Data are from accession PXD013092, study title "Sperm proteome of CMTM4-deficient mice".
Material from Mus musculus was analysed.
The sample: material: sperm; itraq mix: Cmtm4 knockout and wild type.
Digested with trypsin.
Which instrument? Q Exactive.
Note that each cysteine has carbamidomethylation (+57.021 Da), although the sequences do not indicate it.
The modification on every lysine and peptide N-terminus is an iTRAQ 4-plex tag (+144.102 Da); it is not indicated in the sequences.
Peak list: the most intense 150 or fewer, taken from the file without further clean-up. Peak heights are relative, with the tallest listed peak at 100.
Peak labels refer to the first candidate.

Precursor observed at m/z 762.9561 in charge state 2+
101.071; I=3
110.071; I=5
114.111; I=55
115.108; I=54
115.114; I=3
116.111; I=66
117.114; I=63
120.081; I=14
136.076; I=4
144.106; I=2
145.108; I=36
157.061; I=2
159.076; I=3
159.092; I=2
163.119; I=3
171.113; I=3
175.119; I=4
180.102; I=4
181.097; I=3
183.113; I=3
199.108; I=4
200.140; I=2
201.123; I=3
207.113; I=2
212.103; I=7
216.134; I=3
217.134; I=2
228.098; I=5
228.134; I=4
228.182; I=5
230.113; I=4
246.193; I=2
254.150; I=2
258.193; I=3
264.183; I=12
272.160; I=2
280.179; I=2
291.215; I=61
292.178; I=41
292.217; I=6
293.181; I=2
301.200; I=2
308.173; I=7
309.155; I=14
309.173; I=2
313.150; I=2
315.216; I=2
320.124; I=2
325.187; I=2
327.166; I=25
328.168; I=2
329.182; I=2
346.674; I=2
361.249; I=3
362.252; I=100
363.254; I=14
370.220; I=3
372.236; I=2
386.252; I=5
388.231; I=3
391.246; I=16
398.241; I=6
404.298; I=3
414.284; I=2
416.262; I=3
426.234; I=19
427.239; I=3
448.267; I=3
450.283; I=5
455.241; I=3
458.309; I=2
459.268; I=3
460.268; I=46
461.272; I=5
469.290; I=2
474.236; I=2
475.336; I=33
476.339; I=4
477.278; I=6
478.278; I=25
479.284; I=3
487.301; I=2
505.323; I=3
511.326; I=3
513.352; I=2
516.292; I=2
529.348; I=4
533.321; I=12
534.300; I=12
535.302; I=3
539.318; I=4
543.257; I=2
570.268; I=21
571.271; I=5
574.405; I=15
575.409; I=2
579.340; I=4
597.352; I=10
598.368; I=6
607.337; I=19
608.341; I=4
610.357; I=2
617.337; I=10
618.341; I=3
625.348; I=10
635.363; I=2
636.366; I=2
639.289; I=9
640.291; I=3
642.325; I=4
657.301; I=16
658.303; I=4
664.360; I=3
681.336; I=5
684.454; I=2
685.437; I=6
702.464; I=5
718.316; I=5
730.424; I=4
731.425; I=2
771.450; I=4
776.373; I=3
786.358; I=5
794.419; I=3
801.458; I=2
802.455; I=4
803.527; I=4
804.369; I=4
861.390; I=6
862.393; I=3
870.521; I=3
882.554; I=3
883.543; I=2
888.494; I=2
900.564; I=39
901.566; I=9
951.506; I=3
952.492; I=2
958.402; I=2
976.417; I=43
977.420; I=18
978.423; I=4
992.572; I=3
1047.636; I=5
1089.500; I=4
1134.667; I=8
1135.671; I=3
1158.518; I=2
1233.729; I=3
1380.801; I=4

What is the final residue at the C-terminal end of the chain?
Lysine (K)

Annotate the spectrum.
101.071 [Imm-Q]; 114.111 [tag reporter]; 115.108 [tag reporter]; 115.114 [tag reporter]; 116.111 [tag reporter]; 117.114 [tag reporter]; 120.081 [Imm-F]; 145.108 [tag ion]; 171.113 [internal PT-CO]; 181.097 [internal PT-H2O]; 199.108 [internal PT]; 200.140 [internal QV-CO]; 212.103 [internal TQ-H2O]; 228.134 [internal QV]; 230.113 [internal TQ]; 264.183 [a1]; 291.215 [y1]; 292.178 [b1]; 292.217 [y1 M+1]; 293.181 [b1 M+1]; 309.155 [internal PTQ-H2O]; 327.166 [internal PTQ]; 328.168 [internal PTQ M+1]; 329.182 [internal TQV]; 362.252 [y2]; 363.254 [y2 M+1]; 391.246 [b2]; 426.234 [internal PTQV]; 427.239 [internal PTQV M+1]; 450.283 [a3]; 458.309 [y3-NH3]; 460.268 [b3-H2O]; 461.272 [b3-H2O M+1]; 474.236 [internal FPTQ]; 475.336 [y3]; 476.339 [y3 M+1]; 478.278 [b3]; 479.284 [b3 M+1]; 539.318 [internal PTQVL]; 574.405 [y4]; 575.409 [y4 M+1]; 597.352 [a4]; 607.337 [b4-H2O]; 608.341 [b4-H2O M+1]; 610.357 [internal PTQVLA]; 625.348 [b4]; 685.437 [y5-NH3]; 702.464 [y5]; 882.554 [y7-H2O]; 883.543 [y7-NH3]; 900.564 [y7]; 901.566 [y7 M+1]; 951.506 [b7]; 1047.636 [y8]; 1134.667 [y9]; 1135.671 [y9 M+1]; 1233.729 [y10]

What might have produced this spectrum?
FVSFPTQVLAK - 0.99

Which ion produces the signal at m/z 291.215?
The m/z 291.215 peak is y1, meaning the last residue (K), charge 1+.